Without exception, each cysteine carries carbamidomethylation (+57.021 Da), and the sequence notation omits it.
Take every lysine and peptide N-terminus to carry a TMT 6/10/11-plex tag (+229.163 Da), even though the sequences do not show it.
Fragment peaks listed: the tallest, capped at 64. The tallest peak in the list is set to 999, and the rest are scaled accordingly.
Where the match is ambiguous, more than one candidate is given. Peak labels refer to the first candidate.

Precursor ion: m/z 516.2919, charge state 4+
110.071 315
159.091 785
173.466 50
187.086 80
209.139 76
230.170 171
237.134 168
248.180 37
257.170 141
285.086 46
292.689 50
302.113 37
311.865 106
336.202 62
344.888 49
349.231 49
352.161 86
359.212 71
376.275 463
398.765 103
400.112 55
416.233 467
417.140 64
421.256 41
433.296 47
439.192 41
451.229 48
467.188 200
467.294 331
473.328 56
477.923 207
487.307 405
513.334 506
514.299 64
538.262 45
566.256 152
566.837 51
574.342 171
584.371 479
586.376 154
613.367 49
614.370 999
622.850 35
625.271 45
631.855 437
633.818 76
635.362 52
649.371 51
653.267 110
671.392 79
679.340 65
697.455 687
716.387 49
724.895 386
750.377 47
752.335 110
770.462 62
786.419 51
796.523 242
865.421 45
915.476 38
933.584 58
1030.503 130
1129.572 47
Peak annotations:
- y1 +K, 376.275
- y2 +H, 513.334
- y2 2+, 257.170
- y3 +A, 584.371
- y3 2+, 292.689
- y4 +L, 697.455
- y4 2+, 349.231
- y5 +V, 796.523
- y5 2+, 398.765
- y6 +H, 933.584
- y6 2+, 467.294
- y6 3+, 311.865
- y7 3+ +V, 344.888
- y8 2+ +D, 574.342
- y9 2+ +D, 631.855
- y10 2+ +W, 724.895
- b1 +E, 359.212
- b2 +G, 416.233
- b4 +VV, 614.370
- b6 +WD, 915.476
- b7 +D, 1030.503
- b8 +V, 1129.572
- b9 2+ +H, 633.818
- y9-H2O 2+, 622.850
- y10-NH3 2+, 716.387
- a3, 487.307
- a4, 586.376
- int(VH-CO), 209.139
- int(VH), 237.134
- int(WD), 302.113
- int(VHV), 336.202
- int(DVH), 352.161
- int(WDD), 417.140
- int(HVLA), 421.256
- int(DVHV), 451.229
- int(DDVH), 467.188
- immonium H, 110.071
- immonium W, 159.091
- whole tag, 230.170
Proposed sequence: EGVVWDDVHVLAHK
Confidence in the match: confident, 99%
Calculated mass: 2061.1413 Da; Mass error: -1.4 ppm; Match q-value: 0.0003; Order taken from the database: none

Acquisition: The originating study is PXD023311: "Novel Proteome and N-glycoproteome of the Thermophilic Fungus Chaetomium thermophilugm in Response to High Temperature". Sample from Thermochaetoides thermophila. Proteins were cut into peptides with trypsin. Precursors were fragmented using HCD; instrument: Q Exactive Plus.